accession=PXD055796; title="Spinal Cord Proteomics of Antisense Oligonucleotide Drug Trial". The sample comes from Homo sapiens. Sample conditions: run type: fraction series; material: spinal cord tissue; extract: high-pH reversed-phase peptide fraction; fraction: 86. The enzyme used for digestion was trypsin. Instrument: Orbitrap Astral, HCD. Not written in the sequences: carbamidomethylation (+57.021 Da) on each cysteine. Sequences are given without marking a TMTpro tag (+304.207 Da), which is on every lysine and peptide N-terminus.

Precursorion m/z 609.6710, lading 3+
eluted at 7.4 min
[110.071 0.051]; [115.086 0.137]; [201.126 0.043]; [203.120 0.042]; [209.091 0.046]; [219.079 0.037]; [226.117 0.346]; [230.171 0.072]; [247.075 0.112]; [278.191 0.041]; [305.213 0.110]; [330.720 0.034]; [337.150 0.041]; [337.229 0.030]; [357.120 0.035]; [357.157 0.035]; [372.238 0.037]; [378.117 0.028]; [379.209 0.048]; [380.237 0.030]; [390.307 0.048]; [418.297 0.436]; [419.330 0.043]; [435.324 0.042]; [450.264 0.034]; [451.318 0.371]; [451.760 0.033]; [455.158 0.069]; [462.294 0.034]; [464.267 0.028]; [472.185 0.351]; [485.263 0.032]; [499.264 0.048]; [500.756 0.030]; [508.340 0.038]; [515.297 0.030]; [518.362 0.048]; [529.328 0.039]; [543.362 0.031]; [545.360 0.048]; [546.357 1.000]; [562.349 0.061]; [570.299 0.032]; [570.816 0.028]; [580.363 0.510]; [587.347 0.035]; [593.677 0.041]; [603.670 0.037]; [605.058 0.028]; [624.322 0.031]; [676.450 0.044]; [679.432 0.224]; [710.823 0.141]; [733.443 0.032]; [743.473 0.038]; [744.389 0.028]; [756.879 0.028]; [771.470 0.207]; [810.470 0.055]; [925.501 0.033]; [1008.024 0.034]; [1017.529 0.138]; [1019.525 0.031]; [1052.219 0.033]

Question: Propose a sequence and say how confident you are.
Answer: IQPQMDMVEK
Reliability: secure, 99%

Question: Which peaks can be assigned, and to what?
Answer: 219.08 int. MD-CO | 226.12 int. QP | 247.08 int. MD | 305.21 whole tag | 357.16 int. PQM | 378.12 int. MDM | 390.31 a1 | 418.30 b1 | 451.32 y1 | 472.19 int. PQMD | 518.36 a2 | 529.33 b2-NH3 | 546.36 b2 | 562.35 y2-H2O | 580.36 y2 | 603.67 parent-H2O+++ | 679.43 y3 | 743.47 a4 | 771.47 b4 | 810.47 y4 | 925.50 y5 | 1017.53 b6

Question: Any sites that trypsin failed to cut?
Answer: No missed cleavages.

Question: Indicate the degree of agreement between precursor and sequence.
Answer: The theoretical value, m/z 609.6715, yields a relative error of -0.8 ppm.